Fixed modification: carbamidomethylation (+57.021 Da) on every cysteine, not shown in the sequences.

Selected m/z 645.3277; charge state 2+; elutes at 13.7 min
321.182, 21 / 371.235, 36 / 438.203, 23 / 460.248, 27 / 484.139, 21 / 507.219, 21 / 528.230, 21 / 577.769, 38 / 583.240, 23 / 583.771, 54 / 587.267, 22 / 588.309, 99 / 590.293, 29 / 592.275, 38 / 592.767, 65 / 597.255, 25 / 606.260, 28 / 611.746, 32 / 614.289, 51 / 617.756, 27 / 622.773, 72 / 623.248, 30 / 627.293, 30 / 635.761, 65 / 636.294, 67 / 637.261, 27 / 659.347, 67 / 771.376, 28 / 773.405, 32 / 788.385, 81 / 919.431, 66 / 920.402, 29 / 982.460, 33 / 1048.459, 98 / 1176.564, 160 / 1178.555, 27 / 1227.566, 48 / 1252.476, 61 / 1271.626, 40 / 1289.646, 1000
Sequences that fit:
#1 IKEMEAGAGEVR	99%
Modifications: none
Matched intensity: 62%
Cleavages seen: 7 of 11
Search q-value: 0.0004
From protein: Flagellar biosynthesis protein FlhA (flhA, Q03845)
Position in protein: 428-439
Order not fixed by the main ion series: G7-A8, G9-R12
Peak labels: b3 = 371.235; y4 = 460.248; y6 = 588.309; b5-NH3 = 614.289; y7 = 659.347; y8-NH3 = 771.376; y8 = 788.385; y9 = 919.431; y10 = 1048.459; y11 = 1176.564; precursor = 1289.646

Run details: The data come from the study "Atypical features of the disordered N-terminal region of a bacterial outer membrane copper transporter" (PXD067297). The biological source of the sample is Caulobacter vibrioides NA1000. Sample conditions: strain: NA1000; medium: PYE. Cleaved with trypsin. Acquired on timsTOF Pro.